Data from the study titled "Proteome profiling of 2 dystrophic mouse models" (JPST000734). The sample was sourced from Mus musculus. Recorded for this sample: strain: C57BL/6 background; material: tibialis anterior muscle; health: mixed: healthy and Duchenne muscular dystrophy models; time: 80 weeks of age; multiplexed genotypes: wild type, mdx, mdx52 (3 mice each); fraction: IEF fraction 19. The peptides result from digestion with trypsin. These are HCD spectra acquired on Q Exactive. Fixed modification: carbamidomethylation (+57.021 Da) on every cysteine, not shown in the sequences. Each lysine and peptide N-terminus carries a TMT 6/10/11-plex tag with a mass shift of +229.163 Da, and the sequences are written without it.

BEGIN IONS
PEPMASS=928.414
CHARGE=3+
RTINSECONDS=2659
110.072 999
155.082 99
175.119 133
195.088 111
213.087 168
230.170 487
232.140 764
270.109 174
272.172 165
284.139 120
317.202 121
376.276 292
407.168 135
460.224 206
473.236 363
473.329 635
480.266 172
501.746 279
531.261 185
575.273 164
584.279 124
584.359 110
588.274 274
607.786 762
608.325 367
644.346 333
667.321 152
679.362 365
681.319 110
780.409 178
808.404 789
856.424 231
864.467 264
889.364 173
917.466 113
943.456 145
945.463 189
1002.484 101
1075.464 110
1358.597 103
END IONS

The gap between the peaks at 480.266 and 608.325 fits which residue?
The spacing of 128.059 matches glutamine (Q), whose residue mass is 128.059.

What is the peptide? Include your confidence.
1. SYQAEHGPDFPWSVGEDM(ox)SADGR (confidence 0.99)

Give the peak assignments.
[(175.119, "y1+"), (232.140, "y2+"), (317.202, "b1+"), (480.266, "b2+"), (608.325, "b3+"), (679.362, "b4+"), (808.404, "b5+"), (945.463, "b6+"), (473.236, "b6++"), (1002.484, "b7+"), (501.746, "b7++"), (607.786, "b9++"), (681.319, "b10++"), (588.274, "y6-CH4SO+"), (889.364, "y9-CH4SO+"), (1075.464, "y11-CH4SO+"), (1358.597, "y13-CH4SO+"), (780.409, "a5+"), (917.466, "a6+"), (155.082, "GP internal"), (195.088, "HG internal"), (213.087, "PD internal"), (270.109, "GPD internal"), (284.139, "PW internal"), (407.168, "HGPD internal"), (110.072, "imm. H"), (230.170, "intact tag")]

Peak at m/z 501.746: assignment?
The ion observed at m/z 501.746 is b7++. It represents the first 7 residues (SYQAEHG), charge 2+.

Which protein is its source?
Phosphatidylserine lipase ABHD16A (Abhd16a, Q9Z1Q2), residues 502 to 524.